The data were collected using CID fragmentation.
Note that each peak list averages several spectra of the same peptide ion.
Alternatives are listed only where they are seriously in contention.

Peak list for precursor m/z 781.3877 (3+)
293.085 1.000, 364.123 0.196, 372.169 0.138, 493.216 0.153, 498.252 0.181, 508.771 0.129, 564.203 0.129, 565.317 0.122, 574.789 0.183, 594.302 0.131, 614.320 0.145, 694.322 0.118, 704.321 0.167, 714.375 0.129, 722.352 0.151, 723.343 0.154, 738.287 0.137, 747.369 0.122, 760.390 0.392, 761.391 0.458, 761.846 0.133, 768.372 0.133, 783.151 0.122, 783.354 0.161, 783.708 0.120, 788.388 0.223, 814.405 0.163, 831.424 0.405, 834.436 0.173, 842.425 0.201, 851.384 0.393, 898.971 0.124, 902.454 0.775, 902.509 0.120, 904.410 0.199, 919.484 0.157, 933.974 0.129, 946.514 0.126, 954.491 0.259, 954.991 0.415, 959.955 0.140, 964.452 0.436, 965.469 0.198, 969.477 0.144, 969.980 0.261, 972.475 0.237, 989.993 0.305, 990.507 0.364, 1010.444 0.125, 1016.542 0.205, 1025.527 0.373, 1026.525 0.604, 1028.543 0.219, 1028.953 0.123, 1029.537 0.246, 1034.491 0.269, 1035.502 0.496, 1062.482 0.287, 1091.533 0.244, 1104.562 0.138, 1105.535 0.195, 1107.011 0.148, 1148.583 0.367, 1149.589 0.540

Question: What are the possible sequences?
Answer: LFFGQEEIAIPVHPTVEAAC[Carbamidomethyl]N
P(correct): 99%

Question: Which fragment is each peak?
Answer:
293.085	y2
364.123	y3
372.169	EEI internal
498.252	PTVEA internal
564.203	y5
704.321	b6-H2O
722.352	b6
831.424	b15-H2O^2+
851.384	b7
954.491	b17^2+
954.991	b17^2+ isotope
964.452	b8
965.469	b8 isotope
989.993	b18^2+
990.507	b18^2+ isotope
1016.542	b19-H2O^2+
1025.527	b19^2+
1035.502	b9
1105.535	b20^2+
1148.583	b10

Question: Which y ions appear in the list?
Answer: y2, y3 and y5.

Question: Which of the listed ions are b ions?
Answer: b6, b7, b8, b9, b10, b17, b18, b19 and b20.